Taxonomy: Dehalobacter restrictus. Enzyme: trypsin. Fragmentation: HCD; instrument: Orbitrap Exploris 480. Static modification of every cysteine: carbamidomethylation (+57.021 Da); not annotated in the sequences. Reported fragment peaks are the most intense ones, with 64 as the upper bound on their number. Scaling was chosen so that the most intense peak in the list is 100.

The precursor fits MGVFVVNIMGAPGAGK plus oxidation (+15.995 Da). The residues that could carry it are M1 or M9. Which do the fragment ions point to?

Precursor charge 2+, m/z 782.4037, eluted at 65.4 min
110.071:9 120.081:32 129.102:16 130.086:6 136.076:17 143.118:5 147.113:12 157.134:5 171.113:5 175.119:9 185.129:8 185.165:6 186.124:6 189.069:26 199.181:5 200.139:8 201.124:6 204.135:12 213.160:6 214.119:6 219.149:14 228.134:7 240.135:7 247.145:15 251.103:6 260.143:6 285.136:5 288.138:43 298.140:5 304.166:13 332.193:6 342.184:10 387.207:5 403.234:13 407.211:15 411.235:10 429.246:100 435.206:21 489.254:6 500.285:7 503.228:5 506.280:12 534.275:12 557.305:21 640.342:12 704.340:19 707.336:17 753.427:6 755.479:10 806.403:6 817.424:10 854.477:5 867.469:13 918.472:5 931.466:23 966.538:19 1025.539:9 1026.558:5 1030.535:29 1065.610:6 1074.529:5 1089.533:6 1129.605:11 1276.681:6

With the modification on M9 there is a fit to b2 at 189.069, b3 at 288.138 and y11 at 1030.535; with it on M1 there is not. The peptide is MGVFVVNIM(ox)GAPGAGK; the site is M9.

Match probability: 99%
Assigned peaks:
- y5, 429.246
- b3, 288.138
- imm F, 120.081
- y11, 1030.535
- b2, 189.069
- y10, 931.466
- y7, 557.305
- b4, 435.206
- y8, 704.340
- y11-CH4SO, 966.538
- y1-H2O, 129.102
- int VF, 247.145
- a4, 407.211
- int VF-CO, 219.149
- y10-CH4SO, 867.469
- int GVFV, 403.234
- int GVF, 304.166
- b5, 534.275
- y8-CH4SO, 640.342
- a5, 506.280
- y1, 147.113
- y2, 204.135
- y12, 1129.605
- y9, 817.424
- int NI-CO, 200.139
- y6, 500.285
- int NI, 228.134
- y12-CH4SO, 1065.610
- a3, 260.143
- y2-H2O, 186.124
- y4, 332.193
- y9-CH4SO, 753.427
- y1-NH3, 130.086
- int VN, 214.119
- y13, 1276.681